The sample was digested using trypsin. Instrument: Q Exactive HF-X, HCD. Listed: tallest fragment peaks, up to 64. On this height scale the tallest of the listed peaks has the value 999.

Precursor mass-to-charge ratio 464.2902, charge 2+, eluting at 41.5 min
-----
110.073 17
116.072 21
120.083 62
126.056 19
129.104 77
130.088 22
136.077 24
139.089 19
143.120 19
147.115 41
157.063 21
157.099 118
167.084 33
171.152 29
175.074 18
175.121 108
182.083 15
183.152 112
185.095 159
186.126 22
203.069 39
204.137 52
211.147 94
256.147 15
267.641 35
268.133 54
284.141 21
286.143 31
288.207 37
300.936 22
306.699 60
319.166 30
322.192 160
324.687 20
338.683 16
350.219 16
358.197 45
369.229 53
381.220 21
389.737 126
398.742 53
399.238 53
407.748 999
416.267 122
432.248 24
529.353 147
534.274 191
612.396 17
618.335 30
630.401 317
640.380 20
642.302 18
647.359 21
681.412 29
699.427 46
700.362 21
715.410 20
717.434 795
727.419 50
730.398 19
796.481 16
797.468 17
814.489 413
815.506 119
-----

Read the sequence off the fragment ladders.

The precursor appears at m/z 464.2902 with charge 2+; its neutral mass is 926.566 Da.

From a start of water plus a proton (19.018), the y ions read from the C-terminal end:
y1 175.121: +156.103 = R
y2 288.207: +113.086 = L/I
y3 416.267: +128.060 = Q
y4 529.353: +113.086 = L/I
y5 630.401: +101.048 = T
y6 717.434: +87.033 = S
y7 814.489: +97.055 = P
Last y -> MH+ (whole peptide): 113.08 = L/I

We read the b series from the N-terminus, starting from a proton (1.007):
b2 211.147: +210.140 = a gap that may be L/I + P (this step gives no order)
b? 640.380: +429.233 = residues not identified by this step
Between the last b ion and the whole peptide (MH+ - H2O): 269.18 = a gap that may be L/I + R (this step gives no order)

Assigned peptide IPSTIQLR, theoretical mass 926.555 Da. The steps do not tell L from I, so the letters chosen there are not shown by the ladders.

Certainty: 99%
What each peak is: [(175.121, "y1"), (288.207, "y2"), (416.267, "y3"), (529.353, "y4"), (630.401, "y5"), (717.434, "y6"), (814.489, "y7"), (407.748, "y7(2+)"), (211.147, "b2"), (640.380, "b6"), (399.238, "y3-NH3"), (612.396, "y5-H2O"), (306.699, "y5-H2O(2+)"), (699.427, "y6-H2O"), (350.219, "y6-H2O(2+)"), (796.481, "y7-H2O"), (797.468, "y7-NH3"), (398.742, "y7-H2O(2+)"), (381.220, "b4-H2O"), (183.152, "a2"), (157.099, "int(PS-CO)"), (167.084, "int(PS-H2O)"), (185.095, "int(PS)"), (268.133, "int(PST-H2O)"), (286.143, "int(PST)")]